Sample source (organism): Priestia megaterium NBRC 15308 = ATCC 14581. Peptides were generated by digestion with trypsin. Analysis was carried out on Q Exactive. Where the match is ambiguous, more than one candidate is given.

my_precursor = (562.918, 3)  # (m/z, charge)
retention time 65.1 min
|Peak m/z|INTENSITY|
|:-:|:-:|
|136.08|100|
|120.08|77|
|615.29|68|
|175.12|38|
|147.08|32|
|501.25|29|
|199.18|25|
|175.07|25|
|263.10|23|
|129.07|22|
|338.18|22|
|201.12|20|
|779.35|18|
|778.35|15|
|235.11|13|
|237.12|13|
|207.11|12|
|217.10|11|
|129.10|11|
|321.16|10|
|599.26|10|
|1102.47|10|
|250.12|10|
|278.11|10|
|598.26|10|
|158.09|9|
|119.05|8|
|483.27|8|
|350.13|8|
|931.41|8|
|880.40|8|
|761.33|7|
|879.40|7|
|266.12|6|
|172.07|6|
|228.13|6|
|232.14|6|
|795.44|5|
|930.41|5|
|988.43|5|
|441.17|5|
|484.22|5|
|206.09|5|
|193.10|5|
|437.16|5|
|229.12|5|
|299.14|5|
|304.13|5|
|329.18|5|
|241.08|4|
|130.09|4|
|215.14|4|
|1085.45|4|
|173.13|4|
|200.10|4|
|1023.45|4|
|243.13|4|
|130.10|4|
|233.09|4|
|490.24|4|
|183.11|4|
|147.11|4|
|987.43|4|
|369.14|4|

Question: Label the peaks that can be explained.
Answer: 175.12 y1, 338.18 y2, 501.25 y3, 615.29 y4, 778.35 y5, 879.40 y6, 1023.45 y8, 175.07 b2, 437.16 b4, 158.09 y1-NH3, 321.16 y2-NH3, 484.22 y3-NH3, 598.26 y4-NH3, 761.33 y5-NH3, 304.13 b3-H2O, 147.08 a2, 172.07 int NG, 201.12 int DL-CO, 207.11 int SF-CO, 217.10 int SF-H2O, 228.13 int LN, 229.12 int DL, 235.11 int SF, 250.12 int YN-CO, 263.10 int FD, 278.11 int YN, 350.13 int SFD, 441.17 int YNY, 120.08 imm(F), 136.08 imm(Y), 880.40 y6 isotope

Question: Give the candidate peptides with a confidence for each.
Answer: SSFDLNGSTYNYYR, probability 99%

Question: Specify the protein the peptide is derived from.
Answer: Aconitate hydratase (acnA, A0A0B6AKJ4), residues 11 to 24.

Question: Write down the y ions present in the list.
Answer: y1, y2, y3, y4, y5, y6 and y8.